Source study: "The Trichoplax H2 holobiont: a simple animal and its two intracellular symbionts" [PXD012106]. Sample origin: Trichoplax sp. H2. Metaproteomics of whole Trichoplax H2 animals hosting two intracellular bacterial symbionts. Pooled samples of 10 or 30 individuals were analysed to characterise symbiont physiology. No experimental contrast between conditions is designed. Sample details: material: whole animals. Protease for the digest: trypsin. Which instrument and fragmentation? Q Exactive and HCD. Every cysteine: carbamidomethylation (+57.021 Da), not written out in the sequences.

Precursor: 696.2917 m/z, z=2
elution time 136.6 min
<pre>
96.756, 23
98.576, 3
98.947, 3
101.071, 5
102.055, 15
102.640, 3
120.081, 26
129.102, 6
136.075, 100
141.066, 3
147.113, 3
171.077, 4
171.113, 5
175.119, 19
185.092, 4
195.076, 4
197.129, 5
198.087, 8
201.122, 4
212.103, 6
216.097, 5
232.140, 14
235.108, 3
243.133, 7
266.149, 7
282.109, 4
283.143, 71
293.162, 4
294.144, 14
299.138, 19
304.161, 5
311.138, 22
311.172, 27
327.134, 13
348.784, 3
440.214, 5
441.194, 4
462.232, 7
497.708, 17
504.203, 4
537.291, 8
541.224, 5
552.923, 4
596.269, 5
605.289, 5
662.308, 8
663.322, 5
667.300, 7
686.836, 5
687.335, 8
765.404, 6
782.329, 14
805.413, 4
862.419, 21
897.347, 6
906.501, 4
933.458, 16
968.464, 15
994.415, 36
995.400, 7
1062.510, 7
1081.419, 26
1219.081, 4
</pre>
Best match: YFSPDDAYEER (secure)
Modifications: none; Elemental formula: C62H82N14O23; Calculated monoisotopic mass: 1390.5677 Da; Precursor mass error: +0.8 ppm; Intensity explained: 48%; Bonds covered: 8 of 10; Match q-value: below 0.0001; From protein: Dynein light intermediate chain (TRIADDRAFT_52490, B3RIQ6); Location: 259-269; Stretches of unproven order: Y1-F2, Y8-E9
Peak labels:
immonium E: 102.06
immonium F: 120.08
immonium Y: 136.08
y1: 175.12
int. SP: 185.09
int. FS: 235.11
a2: 283.14
y2: 304.16
b2: 311.14
y8(2+): 497.71
y9(2+): 541.22
y4: 596.27
y5: 667.30
y6: 782.33
y7: 897.35
y8: 994.42
Likely also present: QSLEASLAETEGR, charge 2, m/z 695.84; its peaks: b2 216.10, y2 232.14, y4 462.23, y6 662.31, y8 862.42, y9 933.46, y10 1062.51